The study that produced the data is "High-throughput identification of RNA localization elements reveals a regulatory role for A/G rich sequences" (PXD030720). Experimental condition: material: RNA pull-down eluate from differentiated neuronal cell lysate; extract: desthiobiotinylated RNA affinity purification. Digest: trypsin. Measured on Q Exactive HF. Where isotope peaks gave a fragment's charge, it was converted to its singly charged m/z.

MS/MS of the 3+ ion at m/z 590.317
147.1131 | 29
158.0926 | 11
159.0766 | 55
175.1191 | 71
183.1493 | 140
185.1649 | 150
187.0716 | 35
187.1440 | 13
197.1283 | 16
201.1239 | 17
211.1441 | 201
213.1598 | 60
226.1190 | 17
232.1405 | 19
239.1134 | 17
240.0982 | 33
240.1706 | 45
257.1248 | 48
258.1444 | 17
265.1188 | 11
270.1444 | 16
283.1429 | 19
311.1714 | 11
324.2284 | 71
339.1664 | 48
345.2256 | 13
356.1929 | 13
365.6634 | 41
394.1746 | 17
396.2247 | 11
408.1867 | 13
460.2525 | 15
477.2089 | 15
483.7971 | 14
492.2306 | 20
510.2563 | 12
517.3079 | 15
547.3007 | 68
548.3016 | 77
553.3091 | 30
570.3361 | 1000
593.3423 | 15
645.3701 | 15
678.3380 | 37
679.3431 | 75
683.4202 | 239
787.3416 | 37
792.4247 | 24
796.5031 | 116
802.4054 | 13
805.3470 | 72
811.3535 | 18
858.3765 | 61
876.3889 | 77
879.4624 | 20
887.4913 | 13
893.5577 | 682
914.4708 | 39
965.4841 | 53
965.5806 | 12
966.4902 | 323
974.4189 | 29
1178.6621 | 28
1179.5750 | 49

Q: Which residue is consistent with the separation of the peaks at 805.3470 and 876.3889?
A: Observed difference: 71.0419. Matching residue: alanine (A). Residue mass: 71.0371.

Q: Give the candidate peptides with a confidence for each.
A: QQVSSMSGAPLLPQGLR
Match probability: 99%

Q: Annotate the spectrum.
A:
* 570.34 = y5
* 893.56 = y8
* 683.42 = y6
* 211.14 = PL internal
* 183.15 = PL-CO internal
* 796.50 = y7
* 876.39 = b9
* 805.35 = b8
* 324.23 = PLL internal
* 175.12 = y1
* 858.38 = b9-H2O
* 257.12 = b2
* 339.17 = b3-NH3
* 787.34 = b8-H2O
* 240.10 = b2-NH3
* 553.31 = y5-NH3
* 283.14 = PQG internal
* 239.11 = b2-H2O
* 226.12 = PQ internal
* 356.19 = b3
* 345.23 = y3
* 158.09 = y1-NH3
* 396.22 = LPQG internal

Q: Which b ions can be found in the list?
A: b2, b3, b8 and b9.

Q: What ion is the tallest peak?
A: The peak at m/z 570.3361 comes from y5, that is, the last 5 residues (PQGLR), charge 1+.

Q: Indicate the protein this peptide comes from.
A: Microtubule-associated protein tau (Mapt, P10637), residues 131 to 147.